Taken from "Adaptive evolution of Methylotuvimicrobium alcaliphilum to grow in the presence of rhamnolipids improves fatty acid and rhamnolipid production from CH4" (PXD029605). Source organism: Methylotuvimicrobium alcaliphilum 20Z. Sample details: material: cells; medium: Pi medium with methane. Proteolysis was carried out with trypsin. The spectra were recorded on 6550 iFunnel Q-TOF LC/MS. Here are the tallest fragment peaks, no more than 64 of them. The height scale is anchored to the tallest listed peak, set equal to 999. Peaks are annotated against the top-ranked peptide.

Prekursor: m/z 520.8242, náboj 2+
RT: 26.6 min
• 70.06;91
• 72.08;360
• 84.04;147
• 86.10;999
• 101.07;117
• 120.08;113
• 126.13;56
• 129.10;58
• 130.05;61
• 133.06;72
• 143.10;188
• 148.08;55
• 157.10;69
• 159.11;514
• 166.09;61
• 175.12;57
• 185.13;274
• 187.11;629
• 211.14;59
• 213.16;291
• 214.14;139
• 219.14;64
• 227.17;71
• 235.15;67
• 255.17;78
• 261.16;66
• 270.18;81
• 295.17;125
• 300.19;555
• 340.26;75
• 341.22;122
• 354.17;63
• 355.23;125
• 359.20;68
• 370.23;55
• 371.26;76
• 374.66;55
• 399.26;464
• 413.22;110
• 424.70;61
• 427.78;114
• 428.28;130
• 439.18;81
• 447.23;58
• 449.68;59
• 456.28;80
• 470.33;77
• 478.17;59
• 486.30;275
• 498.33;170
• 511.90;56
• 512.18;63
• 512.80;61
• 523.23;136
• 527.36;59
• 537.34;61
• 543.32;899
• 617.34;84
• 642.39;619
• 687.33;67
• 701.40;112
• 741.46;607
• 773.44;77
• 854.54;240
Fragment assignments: immonium L/I 86.10; y5+ 543.32; b2+ 187.11; y6+ 642.39; y7+ 741.46; b3+ 300.19; a2+ 159.11; b4+ 399.26; immonium V 72.08; VI internal 213.16; y4+ 486.30; y8+ 854.54; b5+ 498.33; y8++ 427.78; immonium P 70.06; a5+ 470.33; a4+ 371.26; VG internal 157.10; b6-H2O+ 537.34; VG-CO internal 129.10; y1+ 175.12
Top hit: SVIVVGPTLR
How sure: 0.99
Mods: none
Elemental formula: C47H85N13O13
Monoisotopic mass: 1039.6390 Da
Mass error: -4.9 ppm
Bonds covered: 6 of 9
Taxon: Methylotuvimicrobium alcaliphilum
Neutral mass: 1039.634 Da